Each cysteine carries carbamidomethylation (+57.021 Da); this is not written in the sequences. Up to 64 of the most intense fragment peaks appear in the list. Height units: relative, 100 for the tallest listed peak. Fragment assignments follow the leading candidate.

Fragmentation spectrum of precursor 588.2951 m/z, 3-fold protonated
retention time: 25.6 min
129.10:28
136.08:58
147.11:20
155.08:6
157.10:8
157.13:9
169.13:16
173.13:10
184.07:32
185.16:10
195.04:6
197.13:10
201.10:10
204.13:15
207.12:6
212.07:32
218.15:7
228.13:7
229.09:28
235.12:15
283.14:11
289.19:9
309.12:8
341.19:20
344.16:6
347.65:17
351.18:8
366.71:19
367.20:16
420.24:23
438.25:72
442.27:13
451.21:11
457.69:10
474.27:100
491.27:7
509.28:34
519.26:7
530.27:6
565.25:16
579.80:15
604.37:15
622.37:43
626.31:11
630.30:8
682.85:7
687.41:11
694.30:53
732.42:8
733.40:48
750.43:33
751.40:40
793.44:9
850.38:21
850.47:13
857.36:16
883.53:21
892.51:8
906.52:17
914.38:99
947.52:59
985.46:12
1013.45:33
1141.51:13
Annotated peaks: 147.11 = y1+ +K, 204.13 = y2+ +G, 341.19 = y3+ +H, 438.25 = y4+ +P, 509.28 = y5+ +A, 622.37 = y6+ +L, 750.43 = y7+ +Q, 906.52 = y9+ +GV, 451.21 = b3+ +RFM[Oxidation], 565.25 = b4+ +N, 694.30 = b5+ +E, 347.65 = b5++, 857.36 = b6+ +Y, 914.38 = b7+ +G, 457.69 = b7++, 1013.45 = b8+ +V, 1141.51 = b9+ +Q, 129.10 = y1-H2O+, 420.24 = y4-H2O+, 733.40 = y7-NH3+, 367.20 = y7-NH3++, 630.30 = b5-CH4SO+, 850.38 = b7-CH4SO+, 985.46 = a8+, 157.10 = GV internal, 207.12 = PH-CO internal, 228.13 = VQ internal, 235.12 = PH internal, 136.08 = imm. Y
Rank 1: RFM[Oxidation]NEYGVQLAPHGK (confidence 0.99)
Molecular formula: C78H119N23O22S
Calculated monoisotopic mass: 1761.8621 Da
Precursor error: +0.8 ppm
Share of listed intensity explained: 57%
Backbone bonds with an ion: 12 of 14
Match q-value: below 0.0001
Precursor neutral mass: 1761.863 Da
Probable second peptide in the scan: NNPVM[Oxidation]TTIAAK (2+, m/z 588.31): 218.15 = y2+, 229.09 = b2+, 289.19 = y3+, 604.37 = y6+, 751.40 = y7+, 850.47 = y8+, 947.52 = y9+

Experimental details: Organism(s): Cupriavidus necator H16. Sample conditions: strain: H16 (DSM 428); genome: GCA_000009285.2; material: whole cells; setting: chemostat steady state; medium: minimal medium, ammonium limitation (fructose carbon source); dilution rate: 0.20 per hour. Peptides were produced with trypsin as the protease. Note that the data were acquired on Q Exactive HF with HCD fragmentation.